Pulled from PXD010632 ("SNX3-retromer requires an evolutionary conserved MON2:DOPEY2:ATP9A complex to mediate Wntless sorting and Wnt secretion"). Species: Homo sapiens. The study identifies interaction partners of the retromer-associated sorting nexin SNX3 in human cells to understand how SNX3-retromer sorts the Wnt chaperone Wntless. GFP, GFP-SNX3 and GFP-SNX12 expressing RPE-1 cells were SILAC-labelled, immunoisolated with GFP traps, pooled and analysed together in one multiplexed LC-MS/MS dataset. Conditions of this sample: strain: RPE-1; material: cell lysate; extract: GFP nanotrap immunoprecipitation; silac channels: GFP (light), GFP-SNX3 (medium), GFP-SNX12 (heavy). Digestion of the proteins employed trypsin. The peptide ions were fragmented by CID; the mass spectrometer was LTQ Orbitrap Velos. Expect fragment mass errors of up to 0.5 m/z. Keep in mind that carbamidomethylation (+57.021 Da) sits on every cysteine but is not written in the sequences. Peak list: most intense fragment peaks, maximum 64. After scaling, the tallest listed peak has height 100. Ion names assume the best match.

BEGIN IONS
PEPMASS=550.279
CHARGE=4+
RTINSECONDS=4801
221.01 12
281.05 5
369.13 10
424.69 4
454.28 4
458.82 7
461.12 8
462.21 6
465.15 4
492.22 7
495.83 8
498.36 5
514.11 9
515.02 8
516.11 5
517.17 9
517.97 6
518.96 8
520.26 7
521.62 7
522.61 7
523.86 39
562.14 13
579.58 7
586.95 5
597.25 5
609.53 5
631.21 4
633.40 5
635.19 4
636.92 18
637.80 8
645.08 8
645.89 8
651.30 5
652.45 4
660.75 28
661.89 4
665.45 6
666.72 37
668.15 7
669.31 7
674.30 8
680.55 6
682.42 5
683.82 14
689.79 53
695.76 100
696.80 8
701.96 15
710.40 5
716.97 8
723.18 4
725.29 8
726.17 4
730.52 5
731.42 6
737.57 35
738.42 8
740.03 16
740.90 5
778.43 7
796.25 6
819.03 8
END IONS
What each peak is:
ion	m/z
y3+ +M(ox)ER(+10)	461.12
y4+ +T	562.14
y5+ +Y	725.29
y18+++	666.72
y19+++ +S	695.76
b15++	737.57
a6+	517.17
y11++ or b13++	645.08
y12++ or b14++	701.96
y5+ 13C	726.17
Call: ISGASEK(+8)DIVHSGLAYTM(ox)ER(+10)
Reliability: 0.50
Not ruled out: none in contention